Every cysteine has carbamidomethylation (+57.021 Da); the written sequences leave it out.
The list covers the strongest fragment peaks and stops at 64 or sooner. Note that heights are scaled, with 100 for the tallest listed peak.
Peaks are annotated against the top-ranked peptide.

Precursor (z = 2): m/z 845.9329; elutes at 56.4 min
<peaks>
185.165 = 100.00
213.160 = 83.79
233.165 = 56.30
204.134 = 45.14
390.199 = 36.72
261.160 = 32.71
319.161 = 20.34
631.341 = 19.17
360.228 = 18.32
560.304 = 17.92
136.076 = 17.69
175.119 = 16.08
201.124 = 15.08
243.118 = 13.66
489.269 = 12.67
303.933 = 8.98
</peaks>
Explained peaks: 185.17 is a2, 204.13 is y2, 213.16 is b2, 233.17 is internal IF-CO, 261.16 is internal IF, 319.16 is y3, 360.23 is b3, 390.20 is y4, 489.27 is y5, 560.30 is y6, 631.34 is y7
Interpretation: VIFLEDDDIAAVADGK, probability 99%
Molecular formula: C75H119N17O27; Calculated mass: 1689.8461 Da; Explained intensity: 86%; Backbone bonds with an ion: 8 of 15; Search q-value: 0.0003; Protein: glutamine--fructose-6-phosphate transaminase (isomerizing) (GFPT2, F6Z640); Position in protein: 274-289; Neutral mass: 1689.851 Da

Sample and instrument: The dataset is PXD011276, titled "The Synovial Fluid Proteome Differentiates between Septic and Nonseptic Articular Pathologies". Taxonomy: Equus caballus. Experimental condition: material: synovial fluid; health: healthy; collection: post mortem, abattoir; extract: ProteoMiner low-abundance protein enrichment, on-bead tryptic digest. Digestion was done with trypsin. Instrument: Q Exactive.